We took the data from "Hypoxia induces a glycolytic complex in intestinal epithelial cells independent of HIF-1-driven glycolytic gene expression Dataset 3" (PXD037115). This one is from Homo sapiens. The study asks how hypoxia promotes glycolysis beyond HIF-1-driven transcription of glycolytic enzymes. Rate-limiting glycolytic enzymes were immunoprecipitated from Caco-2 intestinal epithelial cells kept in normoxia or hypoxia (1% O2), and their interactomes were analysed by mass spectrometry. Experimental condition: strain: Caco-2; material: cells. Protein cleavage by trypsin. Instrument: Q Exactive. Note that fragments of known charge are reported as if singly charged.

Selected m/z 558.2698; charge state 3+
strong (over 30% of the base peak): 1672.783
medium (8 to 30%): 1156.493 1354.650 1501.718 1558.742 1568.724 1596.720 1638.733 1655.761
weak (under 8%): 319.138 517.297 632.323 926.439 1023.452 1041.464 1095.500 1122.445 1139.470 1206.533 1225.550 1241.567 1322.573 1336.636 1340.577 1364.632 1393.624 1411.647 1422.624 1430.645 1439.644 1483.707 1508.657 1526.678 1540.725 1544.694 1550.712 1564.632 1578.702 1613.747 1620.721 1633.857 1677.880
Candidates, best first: not identified
Measured neutral mass: 1671.788 Da